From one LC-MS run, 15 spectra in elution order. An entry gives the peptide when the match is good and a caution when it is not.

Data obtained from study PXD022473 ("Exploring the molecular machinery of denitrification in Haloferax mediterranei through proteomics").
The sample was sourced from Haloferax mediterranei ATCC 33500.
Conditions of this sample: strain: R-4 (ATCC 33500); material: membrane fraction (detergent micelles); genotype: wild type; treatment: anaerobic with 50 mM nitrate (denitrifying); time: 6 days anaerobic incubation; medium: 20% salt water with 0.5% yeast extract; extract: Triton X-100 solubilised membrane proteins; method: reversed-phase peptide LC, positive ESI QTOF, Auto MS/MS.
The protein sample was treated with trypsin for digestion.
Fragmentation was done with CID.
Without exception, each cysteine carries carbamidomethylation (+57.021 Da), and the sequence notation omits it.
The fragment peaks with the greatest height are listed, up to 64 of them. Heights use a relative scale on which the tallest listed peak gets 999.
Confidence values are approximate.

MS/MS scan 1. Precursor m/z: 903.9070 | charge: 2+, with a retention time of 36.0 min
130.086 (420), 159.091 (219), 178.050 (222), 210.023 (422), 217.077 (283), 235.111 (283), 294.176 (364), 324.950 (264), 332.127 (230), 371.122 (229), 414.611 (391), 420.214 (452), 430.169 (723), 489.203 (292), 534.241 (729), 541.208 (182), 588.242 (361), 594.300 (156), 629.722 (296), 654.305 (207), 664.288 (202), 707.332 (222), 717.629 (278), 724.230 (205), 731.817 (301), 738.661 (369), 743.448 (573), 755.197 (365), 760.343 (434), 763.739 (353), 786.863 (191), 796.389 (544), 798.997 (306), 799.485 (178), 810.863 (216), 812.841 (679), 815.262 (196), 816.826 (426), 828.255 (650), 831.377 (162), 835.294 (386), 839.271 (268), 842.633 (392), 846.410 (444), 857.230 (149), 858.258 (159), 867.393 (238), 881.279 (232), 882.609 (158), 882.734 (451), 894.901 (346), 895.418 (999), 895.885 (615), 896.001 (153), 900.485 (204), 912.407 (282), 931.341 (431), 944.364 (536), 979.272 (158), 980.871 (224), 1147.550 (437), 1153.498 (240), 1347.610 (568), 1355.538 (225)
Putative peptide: WTGN(deam)GGSHNVAATDGSFK (confidence 0.60) or WTGNGGSHN(deam)VAATDGSFK (confidence 0.05)
Localization is not certain.
Measured neutral mass: 1805.799 Da
Peak annotations (top candidate):
- 294.18: y2
- 654.31: y6
- 796.39: y8
- 1347.61: y14
- 760.34: y16^2+
- 810.86: y17^2+
- 1153.50: b12
- 130.09: y1-17
- 707.33: y7-18
- 894.90: parent-18^2+
- 159.09: immonium W

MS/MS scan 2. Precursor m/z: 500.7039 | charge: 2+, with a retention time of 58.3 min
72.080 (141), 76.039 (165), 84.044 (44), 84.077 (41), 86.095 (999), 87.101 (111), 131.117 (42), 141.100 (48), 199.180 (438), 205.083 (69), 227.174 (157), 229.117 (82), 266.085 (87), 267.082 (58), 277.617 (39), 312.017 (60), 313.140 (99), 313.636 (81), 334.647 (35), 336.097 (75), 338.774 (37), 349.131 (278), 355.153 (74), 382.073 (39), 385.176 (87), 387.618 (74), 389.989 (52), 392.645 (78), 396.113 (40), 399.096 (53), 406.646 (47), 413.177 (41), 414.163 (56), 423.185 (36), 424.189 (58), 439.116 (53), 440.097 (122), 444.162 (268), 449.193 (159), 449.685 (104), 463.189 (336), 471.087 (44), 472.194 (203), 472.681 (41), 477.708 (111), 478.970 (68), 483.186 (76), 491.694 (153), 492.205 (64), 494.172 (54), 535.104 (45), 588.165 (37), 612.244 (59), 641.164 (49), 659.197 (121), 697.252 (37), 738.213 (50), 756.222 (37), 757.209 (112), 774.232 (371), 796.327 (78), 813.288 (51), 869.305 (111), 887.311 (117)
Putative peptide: LLDAMDVEG + a calcium ion in place of two protons (+37.947 Da) (site open) (confidence 0.90)
Organism: Haloferax mediterranei
Measured neutral mass: 999.393 Da
Peak annotations:
- 76.04: y1
- 205.08: y2
- 588.17: y5
- 659.20: y6
- 774.23: y7
- 887.31: y8
- 227.17: b2
- 697.25: b6
- 796.33: b7
- 439.12: y4-18
- 756.22: y7-18
- 869.31: y8-18
- 199.18: a2
- 491.69: parent-18^2+
- 229.12: internal-LD
- 471.09: internal-DAMD(ca)
- 72.08: immonium V
- 84.04: immonium E-18
- 86.10: immonium L/I

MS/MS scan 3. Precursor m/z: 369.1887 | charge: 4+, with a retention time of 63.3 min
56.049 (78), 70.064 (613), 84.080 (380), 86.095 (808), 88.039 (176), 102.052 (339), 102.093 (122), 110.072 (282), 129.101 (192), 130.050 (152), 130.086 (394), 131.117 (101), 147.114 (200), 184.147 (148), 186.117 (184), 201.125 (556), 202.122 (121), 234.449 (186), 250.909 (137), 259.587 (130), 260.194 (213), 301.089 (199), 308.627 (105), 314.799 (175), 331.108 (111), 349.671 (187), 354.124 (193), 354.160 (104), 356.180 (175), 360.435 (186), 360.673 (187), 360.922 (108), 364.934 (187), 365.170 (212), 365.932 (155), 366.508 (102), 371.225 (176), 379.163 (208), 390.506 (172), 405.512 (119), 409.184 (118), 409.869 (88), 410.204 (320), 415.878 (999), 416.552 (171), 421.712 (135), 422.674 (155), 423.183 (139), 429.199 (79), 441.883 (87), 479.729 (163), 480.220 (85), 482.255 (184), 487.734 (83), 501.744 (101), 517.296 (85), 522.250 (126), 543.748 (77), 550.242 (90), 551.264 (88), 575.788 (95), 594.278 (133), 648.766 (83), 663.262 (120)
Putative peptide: DIPLTEHIQELK with a calcium ion in place of two protons (+37.947 Da) (unlocalised) (confidence 0.40)
Measured neutral mass: 1472.726 Da
Peak annotations:
- 147.11: y1
- 260.19: y2
- 517.30: y4
- 415.88: y10^3+
- 422.67: b7^2+
- 129.10: y1-18
- 130.09: y1-17
- 371.23: y3-18
- 186.12: y3-18^2+
- 88.04: a1
- 201.13: a2
- 364.93: parent-17^4+
- 70.06: immonium P
- 84.08: immonium K-17
- 86.10: immonium L/I
- 110.07: immonium H

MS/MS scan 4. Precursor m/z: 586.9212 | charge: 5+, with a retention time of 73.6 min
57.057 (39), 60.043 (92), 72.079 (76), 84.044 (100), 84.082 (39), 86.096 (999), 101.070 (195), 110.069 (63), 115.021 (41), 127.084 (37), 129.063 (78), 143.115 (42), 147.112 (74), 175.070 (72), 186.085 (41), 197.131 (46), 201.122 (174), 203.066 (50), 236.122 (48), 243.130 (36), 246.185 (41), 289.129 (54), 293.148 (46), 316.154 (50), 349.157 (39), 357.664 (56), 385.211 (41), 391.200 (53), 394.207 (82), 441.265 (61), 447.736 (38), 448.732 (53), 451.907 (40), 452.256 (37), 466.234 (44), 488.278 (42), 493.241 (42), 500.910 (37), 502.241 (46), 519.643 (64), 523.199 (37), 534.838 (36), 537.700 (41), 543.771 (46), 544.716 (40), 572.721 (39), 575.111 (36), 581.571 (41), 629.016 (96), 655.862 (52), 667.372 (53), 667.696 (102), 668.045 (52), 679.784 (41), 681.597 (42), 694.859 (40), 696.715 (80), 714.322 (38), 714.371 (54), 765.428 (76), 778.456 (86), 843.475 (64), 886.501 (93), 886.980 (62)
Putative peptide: LGCK(carb)TQLSDLSEPVRVEPLPHADVVK (confidence 0.25) or (carb)-LGCKTQLSDLSEPVRVEPLPHADVVK (confidence 0.05)
Localization is not certain.
Measured neutral mass: 2929.570 Da
Peak annotations (top candidate):
- 147.11: y1
- 246.19: y2
- 765.43: y7
- 488.28: y9^2+
- 778.46: y14^2+
- 886.50: y16^2+
- 629.02: y17^3+
- 667.37: y18^3+
- 502.24: b4
- 466.23: b8^2+
- 293.15: b5-18^2+
- 714.32: b6-17
- 357.66: b6-17^2+
- 143.12: a2
- 175.07: internal-SD-28
- 201.12: internal-LS
- 203.07: internal-SD
- 385.21: internal-ADVV
- 60.04: immonium S
- 72.08: immonium V
- 84.04: immonium E-18
- 84.08: immonium K-17
- 86.10: immonium L/I
- 101.07: immonium Q
- 110.07: immonium H

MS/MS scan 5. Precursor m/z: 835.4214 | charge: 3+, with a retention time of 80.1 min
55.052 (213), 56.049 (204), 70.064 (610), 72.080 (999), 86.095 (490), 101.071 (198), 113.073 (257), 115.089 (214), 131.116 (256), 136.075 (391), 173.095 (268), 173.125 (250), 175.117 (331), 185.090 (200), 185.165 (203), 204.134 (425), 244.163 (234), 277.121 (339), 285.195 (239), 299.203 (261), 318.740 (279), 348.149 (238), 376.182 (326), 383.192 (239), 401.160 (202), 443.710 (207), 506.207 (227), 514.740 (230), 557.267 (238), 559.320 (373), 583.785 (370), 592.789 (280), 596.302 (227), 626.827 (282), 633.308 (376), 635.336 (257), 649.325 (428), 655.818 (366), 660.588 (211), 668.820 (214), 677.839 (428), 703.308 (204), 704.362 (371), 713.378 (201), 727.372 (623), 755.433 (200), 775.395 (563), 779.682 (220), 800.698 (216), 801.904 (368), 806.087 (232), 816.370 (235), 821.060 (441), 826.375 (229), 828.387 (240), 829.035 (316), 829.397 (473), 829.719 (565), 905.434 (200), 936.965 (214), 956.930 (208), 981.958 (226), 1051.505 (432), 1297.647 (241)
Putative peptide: GADIVYHAAGATGLGVFEAAEEKGK(carb) (confidence 0.25) or GADIVYHAAGATGLGVFEAAEEK(carb)GK (confidence 0.10)
Localization is not certain.
Measured neutral mass: 2503.242 Da
Peak annotations (top candidate):
- 633.31: y5
- 704.36: y6
- 775.40: y7
- 1051.51: y9
- 592.79: b13^2+
- 1297.65: b14
- 649.33: b14^2+
- 677.84: b15^2+
- 727.37: b16^2+
- 173.10: y1-17
- 443.71: y8-18^2+
- 583.79: b13-18^2+
- 101.07: a2
- 376.18: internal-VFE
- 72.08: immonium V
- 86.10: immonium L/I
- 136.08: immonium Y

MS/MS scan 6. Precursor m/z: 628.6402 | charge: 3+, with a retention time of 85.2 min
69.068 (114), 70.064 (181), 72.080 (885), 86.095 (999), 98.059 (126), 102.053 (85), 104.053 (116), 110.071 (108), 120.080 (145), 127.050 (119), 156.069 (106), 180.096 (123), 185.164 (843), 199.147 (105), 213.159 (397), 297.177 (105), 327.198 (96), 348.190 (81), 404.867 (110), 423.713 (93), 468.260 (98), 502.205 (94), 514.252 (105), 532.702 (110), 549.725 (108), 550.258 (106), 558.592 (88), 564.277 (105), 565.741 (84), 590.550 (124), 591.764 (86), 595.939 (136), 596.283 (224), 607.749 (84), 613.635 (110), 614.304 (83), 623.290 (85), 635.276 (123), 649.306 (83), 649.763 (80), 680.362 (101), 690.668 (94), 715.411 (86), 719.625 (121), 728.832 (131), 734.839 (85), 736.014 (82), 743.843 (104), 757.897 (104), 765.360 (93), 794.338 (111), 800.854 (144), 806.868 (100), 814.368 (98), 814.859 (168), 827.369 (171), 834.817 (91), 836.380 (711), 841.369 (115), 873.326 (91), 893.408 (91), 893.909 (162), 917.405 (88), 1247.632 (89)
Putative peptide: unknown
Measured neutral mass: 1882.899 Da

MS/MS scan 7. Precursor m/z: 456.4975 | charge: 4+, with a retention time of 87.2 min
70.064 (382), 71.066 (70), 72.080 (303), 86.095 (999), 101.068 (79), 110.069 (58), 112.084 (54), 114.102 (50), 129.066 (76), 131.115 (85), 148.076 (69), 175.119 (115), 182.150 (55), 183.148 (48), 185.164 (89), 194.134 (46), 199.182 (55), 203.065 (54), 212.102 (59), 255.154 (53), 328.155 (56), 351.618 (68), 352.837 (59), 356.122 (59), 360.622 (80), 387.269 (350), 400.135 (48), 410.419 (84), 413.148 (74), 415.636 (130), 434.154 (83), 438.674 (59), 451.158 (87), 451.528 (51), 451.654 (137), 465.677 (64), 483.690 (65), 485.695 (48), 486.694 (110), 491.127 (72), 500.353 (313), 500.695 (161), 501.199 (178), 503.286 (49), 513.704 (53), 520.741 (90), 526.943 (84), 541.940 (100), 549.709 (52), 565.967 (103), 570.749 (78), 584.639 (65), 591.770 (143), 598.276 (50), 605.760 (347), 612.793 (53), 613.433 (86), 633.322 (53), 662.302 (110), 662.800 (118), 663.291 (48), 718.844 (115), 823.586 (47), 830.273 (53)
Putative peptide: AGAGPHGEEGVPLLIVLR with a calcium ion in place of two protons (+37.947 Da) (unlocalised) (confidence 0.40)
Measured neutral mass: 1821.961 Da
Peak annotations:
- 175.12: y1
- 387.27: y3
- 500.35: y4
- 613.43: y5
- 584.64: y17^3+
- 129.07: b2
- 451.16: b10^2+
- 500.70: b11^2+
- 605.76: b13^2+
- 662.30: b14^2+
- 718.84: b15^2+
- 70.06: immonium P
- 72.08: immonium V
- 86.10: immonium L/I
- 110.07: immonium H
- 71.07: immonium P iso1
- 501.20: b11^2+ iso1
- 662.80: b14^2+ iso1

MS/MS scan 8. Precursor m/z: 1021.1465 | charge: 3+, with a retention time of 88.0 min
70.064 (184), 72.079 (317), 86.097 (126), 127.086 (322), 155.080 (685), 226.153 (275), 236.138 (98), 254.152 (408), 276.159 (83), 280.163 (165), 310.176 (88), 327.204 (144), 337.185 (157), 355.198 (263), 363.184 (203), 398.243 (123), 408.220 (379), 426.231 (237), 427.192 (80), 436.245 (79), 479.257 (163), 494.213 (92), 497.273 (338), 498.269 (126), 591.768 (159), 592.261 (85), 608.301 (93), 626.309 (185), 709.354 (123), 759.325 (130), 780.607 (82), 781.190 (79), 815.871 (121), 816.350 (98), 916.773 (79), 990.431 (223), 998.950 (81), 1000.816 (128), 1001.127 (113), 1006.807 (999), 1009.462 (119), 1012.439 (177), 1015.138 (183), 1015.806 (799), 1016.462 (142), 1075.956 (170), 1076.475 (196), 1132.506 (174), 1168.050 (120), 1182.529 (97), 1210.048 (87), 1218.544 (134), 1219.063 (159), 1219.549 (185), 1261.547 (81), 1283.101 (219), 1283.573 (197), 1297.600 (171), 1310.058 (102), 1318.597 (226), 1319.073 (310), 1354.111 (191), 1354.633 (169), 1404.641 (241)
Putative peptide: GPVTAAETAIK(carb)SFDIGYDGEDHHIMSEK (confidence 0.85)
Modifications: carbamylation on K11
Mass error: +1.4 ppm
Explained intensity: 62%
Cleavages seen: 15 of 27
Organism: Haloferax mediterranei
Measured neutral mass: 3060.418 Da
Order taken from the database: G1-P2, S12-D14, G16-D18, G19-M25, E27-K28
Peak annotations:
- 276.16: y2
- 363.18: y3
- 1182.53: y10
- 591.77: y10^2+
- 759.33: y13^2+
- 815.87: y14^2+
- 990.43: y17^2+
- 1075.96: y18^2+
- 1132.51: y19^2+
- 1168.05: y20^2+
- 1218.54: y21^2+
- 1283.10: y22^2+
- 1318.60: y23^2+
- 1354.11: y24^2+
- 1404.64: y25^2+
- 155.08: b2
- 254.15: b3
- 355.20: b4
- 426.23: b5
- 497.27: b6
- 626.31: b7
- 1210.05: y21-17^2+
- 236.14: b3-18
- 337.19: b4-18
- 408.22: b5-18
- 479.26: b6-18
- 608.30: b7-18
- 709.35: b8-18
- 1219.06: b23-18^2+
- 1219.55: b23-17^2+
- 127.09: a2
- 226.15: a3
- 327.20: a4
- 398.24: a5
- 1015.14: parent-18^3+
- 70.06: immonium P
- 72.08: immonium V
- 86.10: immonium L/I

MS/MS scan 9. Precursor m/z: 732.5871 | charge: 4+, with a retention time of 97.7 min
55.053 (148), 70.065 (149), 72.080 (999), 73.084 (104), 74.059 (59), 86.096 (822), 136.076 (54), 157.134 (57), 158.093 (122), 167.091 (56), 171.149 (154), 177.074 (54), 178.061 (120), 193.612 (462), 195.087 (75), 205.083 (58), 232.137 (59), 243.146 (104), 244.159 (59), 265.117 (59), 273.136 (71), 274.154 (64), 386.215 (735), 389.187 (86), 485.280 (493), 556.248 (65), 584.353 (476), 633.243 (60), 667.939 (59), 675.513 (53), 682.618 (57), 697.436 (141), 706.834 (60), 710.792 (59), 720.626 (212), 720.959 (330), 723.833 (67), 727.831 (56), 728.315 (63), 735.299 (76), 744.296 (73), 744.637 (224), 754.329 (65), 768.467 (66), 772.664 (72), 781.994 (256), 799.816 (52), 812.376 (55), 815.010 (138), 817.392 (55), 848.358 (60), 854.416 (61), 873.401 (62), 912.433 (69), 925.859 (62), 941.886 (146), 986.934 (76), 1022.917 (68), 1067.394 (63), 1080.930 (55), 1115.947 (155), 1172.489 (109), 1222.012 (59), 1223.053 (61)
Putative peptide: GHDFVLNATFDEVDPADYDALVVPGGR and a calcium ion in place of two protons (+37.947 Da), position not fixed by the fragments (confidence 0.90)
Organism: Haloferax mediterranei
Measured neutral mass: 2926.319 Da
Peak annotations:
- 232.14: y2
- 386.22: y4
- 193.61: y4^2+
- 485.28: y5
- 243.15: y5^2+
- 584.35: y6
- 697.44: y7
- 768.47: y8
- 986.93: y18^2+
- 195.09: b2
- 556.25: b5
- 854.42: b8
- 799.82: b14^2+
- 848.36: b15^2+
- 1022.92: b18^2+
- 1115.95: b20^2+
- 1172.49: b21^2+
- 1222.01: b22^2+
- 158.09: y1-17
- 177.07: b2-18
- 167.09: a2
- 728.32: parent-17^4+
- 70.07: immonium P
- 72.08: immonium V
- 74.06: immonium T
- 86.10: immonium L/I
- 136.08: immonium Y
- 73.08: immonium V iso1

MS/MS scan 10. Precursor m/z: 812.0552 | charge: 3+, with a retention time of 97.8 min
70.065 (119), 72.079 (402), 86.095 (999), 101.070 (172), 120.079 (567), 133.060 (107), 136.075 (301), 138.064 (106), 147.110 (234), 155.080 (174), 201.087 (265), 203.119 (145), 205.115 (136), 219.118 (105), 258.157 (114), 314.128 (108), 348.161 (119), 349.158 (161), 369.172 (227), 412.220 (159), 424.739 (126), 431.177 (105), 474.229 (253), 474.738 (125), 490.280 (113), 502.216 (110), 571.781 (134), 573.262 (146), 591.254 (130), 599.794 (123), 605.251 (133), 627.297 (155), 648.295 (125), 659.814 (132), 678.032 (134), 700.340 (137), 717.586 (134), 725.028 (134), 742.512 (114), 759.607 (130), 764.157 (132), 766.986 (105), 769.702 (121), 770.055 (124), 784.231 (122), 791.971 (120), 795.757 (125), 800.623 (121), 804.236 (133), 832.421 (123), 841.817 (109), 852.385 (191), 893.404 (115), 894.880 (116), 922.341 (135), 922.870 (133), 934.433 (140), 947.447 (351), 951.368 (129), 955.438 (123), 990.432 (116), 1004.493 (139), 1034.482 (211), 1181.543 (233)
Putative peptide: EAFTAAGFGVATEFSPSEMLNEK at M+1 (confidence 0.85)
Modifications: none
Explained intensity: 41%
Cleavages seen: 8 of 22
Organism: Haloferax mediterranei
Measured neutral mass: 2433.144 Da (M+1 peak)
Order taken from the database: E1-A2, T4-G7, F8-G9, V10-E13, P16-E22
Peak annotations:
- 147.11: y1
- 947.45: y8
- 474.23: y8^2+
- 1034.48: y9
- 1181.54: y10
- 893.40: y16^2+
- 201.09: b2
- 348.16: b3
- 648.30: b7
- 852.39: b9
- 573.26: b6-18
- 1004.49: b11-18
- 70.07: immonium P
- 72.08: immonium V
- 86.10: immonium L/I
- 120.08: immonium F

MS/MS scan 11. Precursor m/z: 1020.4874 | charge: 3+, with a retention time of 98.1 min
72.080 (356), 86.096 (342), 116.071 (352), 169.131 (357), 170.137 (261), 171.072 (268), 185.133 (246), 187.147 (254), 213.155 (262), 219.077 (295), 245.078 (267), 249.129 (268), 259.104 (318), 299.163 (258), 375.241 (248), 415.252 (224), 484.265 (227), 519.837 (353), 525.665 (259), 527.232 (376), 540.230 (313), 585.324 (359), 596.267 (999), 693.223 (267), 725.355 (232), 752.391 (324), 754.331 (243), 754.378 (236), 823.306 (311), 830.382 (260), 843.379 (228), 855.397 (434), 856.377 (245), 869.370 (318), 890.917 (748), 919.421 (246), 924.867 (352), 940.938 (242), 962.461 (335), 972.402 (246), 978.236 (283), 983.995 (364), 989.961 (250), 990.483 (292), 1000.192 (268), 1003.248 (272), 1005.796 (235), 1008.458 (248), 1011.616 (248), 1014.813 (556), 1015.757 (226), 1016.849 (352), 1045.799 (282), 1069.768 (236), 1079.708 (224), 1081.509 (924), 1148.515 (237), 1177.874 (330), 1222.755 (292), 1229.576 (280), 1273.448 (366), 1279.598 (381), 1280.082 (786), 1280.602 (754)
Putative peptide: LSTTVTNADGEAVIEGEAVVLVDSAPDHVE with a sodium ion in place of a proton (+21.982 Da) (unlocalised) (confidence 0.40)
Measured neutral mass: 3058.440 Da
Peak annotations:
- 596.27: y5
- 754.33: y7
- 869.37: y8
- 1081.51: y10
- 1279.60: y25^2+
- 585.32: b6-18
- 1014.81: parent-17^3+
- 72.08: immonium V
- 86.10: immonium L/I

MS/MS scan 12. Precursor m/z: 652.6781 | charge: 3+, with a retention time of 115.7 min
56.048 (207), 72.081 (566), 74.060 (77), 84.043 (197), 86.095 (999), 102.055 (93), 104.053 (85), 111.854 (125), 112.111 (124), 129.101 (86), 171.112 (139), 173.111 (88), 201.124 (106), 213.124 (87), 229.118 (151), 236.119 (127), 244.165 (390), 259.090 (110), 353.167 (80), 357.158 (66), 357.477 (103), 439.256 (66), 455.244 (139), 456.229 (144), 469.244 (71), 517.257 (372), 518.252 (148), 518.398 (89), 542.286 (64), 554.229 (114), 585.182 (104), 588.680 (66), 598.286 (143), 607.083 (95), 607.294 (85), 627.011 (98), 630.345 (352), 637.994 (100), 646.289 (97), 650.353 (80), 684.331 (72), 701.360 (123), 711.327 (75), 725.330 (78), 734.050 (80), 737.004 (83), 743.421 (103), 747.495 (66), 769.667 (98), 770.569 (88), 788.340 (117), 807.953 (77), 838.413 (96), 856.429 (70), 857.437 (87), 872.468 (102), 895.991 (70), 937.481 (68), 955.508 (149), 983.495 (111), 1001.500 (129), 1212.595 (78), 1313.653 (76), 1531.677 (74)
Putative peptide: M(ox)PQVLDK(fo)VEEILGSEPK (confidence 0.35) or (fo)-M(ox)PQVLDKVEEILGSEPK (confidence 0.35)
Localization is not certain.
Measured neutral mass: 1955.012 Da
Peak annotations (top candidate):
- 74.06: y1^2+
- 244.17: y2
- 517.26: y5
- 630.35: y6
- 743.42: y7
- 872.47: y8
- 1001.50: y9
- 856.43: b7
- 955.51: b8
- 607.29: b10^2+
- 129.10: y1-18
- 983.50: y9-18
- 542.29: y10-17^2+
- 895.99: y16-18^2+
- 838.41: b7-18
- 937.48: b8-18
- 469.24: b8-18^2+
- 598.29: b10-18^2+
- 171.11: internal-LG
- 201.12: internal-LD-28
- 229.12: internal-LD
- 259.09: internal-EE
- 72.08: immonium V
- 84.04: immonium E-18
- 86.10: immonium L/I
- 102.06: immonium E
- 104.05: immonium M

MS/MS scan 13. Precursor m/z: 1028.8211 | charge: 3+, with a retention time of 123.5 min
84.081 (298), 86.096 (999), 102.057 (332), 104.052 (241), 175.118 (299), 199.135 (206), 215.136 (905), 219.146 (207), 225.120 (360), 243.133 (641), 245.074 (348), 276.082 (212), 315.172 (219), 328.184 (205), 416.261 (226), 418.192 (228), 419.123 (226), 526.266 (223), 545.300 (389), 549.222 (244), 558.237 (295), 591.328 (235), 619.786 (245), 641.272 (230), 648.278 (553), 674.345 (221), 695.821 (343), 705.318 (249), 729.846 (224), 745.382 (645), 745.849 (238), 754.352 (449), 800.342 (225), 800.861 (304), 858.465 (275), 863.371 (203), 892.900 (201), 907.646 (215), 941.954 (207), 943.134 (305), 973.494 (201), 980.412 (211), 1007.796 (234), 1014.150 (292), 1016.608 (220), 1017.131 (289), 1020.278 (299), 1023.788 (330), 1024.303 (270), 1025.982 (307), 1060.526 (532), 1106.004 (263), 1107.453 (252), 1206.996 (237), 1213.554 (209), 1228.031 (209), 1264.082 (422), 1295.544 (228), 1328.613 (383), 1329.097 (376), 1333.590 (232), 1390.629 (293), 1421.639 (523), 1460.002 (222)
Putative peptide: ELADETDESLVALVMGDDVSDLAEEAVAR with a sodium ion in place of a proton (+21.982 Da) (unlocalised) (confidence 0.40)
Measured neutral mass: 3083.441 Da
Peak annotations:
- 175.12: y1
- 416.26: y4
- 545.30: y5
- 674.35: y6
- 745.38: y7
- 858.47: y8
- 973.49: y9
- 1060.53: y10
- 1213.55: y23^2+
- 1264.08: y24^2+
- 1328.61: y25^2+
- 1421.64: y27^2+
- 243.13: b2
- 558.24: b5
- 1295.54: b12
- 225.12: b2-18
- 641.27: b6-18
- 1107.45: b10-18
- 1390.63: b13-18
- 102.06: a1
- 215.14: a2
- 245.07: internal-DE
- 419.12: internal-MGDD
- 86.10: immonium L/I
- 104.05: immonium M

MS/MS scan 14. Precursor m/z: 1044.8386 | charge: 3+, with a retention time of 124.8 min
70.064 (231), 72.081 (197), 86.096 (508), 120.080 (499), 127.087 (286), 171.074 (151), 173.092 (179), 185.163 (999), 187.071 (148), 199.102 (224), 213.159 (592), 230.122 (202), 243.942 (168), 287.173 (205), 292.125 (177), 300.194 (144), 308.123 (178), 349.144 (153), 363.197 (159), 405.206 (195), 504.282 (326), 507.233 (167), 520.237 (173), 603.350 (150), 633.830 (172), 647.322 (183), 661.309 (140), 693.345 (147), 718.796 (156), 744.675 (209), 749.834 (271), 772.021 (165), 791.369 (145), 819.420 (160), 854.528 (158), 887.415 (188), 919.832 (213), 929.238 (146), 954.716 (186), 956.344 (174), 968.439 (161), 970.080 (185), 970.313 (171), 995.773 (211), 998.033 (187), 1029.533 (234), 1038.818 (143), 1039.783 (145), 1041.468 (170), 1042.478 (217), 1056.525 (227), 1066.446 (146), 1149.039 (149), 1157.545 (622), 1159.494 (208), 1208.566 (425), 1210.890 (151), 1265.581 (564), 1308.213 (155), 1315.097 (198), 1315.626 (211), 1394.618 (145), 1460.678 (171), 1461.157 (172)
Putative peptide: not identified
Measured neutral mass: 3131.494 Da

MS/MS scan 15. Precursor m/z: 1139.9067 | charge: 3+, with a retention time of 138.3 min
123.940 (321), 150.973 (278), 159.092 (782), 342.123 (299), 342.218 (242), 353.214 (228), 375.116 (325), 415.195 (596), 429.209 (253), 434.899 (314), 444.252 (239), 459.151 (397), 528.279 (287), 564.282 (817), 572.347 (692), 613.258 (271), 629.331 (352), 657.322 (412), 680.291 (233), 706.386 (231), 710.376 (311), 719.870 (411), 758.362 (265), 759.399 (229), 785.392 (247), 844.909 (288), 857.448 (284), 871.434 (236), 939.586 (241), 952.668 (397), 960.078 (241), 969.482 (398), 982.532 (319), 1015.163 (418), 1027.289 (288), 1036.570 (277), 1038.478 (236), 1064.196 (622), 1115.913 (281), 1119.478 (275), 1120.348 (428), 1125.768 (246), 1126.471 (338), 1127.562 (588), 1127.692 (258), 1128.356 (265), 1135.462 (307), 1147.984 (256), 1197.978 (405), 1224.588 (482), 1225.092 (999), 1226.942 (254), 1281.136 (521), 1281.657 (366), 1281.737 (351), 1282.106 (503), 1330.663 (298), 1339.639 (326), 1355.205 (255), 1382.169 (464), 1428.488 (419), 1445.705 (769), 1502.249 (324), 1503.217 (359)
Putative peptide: VEWLETVIPYLESLGLDVPDPDEVDKPTAR with a sodium ion in place of a proton (+21.982 Da) (unlocalised) (confidence 0.40)
Measured neutral mass: 3416.698 Da
Peak annotations:
- 444.25: y4
- 572.35: y5
- 1127.56: y10
- 564.28: y10^2+
- 1339.64: y12
- 719.87: y13^2+
- 844.91: y15^2+
- 1224.59: y22^2+
- 1281.14: y23^2+
- 1330.66: y24^2+
- 1445.71: y26^2+
- 1502.25: y27^2+
- 415.20: b3
- 528.28: b4
- 657.32: b5
- 758.36: b6
- 857.45: b7
- 429.21: internal-EWL
- 159.09: immonium W
- 1225.09: y22^2+ iso1